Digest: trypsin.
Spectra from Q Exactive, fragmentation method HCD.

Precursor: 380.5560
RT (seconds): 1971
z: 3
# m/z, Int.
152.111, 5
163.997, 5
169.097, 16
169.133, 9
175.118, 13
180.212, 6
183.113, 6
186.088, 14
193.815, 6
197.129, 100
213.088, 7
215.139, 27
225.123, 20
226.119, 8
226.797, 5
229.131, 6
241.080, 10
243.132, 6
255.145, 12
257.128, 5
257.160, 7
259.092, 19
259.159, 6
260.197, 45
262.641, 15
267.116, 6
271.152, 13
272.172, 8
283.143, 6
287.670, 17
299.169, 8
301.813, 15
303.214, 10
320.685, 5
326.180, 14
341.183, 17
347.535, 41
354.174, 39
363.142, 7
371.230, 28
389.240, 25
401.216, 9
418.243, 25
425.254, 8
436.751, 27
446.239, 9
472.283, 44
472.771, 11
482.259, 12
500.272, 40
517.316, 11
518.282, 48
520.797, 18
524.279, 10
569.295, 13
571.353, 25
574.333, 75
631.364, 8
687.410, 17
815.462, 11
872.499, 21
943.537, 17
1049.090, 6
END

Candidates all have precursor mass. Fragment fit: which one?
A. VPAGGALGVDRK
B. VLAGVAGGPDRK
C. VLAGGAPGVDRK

Option A, VPAGGALGVDRK. Matched ions (b and y): 13 for A, 4 for B and 8 for C.

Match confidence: very high
Assignments:
197.129,b2
574.333,y5
347.535,y11^3+
436.751,y9^2+
418.243,y3
872.499,y9
520.797,y11^2+
287.670,y5^2+
943.537,y10
687.410,y6
186.088,int AGG
517.316,y4
303.214,y2
401.216,y3-NH3
169.133,a2
226.119,int PAG
283.143,int PAGG
259.159,y4^2+
152.111,y2^2+
257.128,int AGGA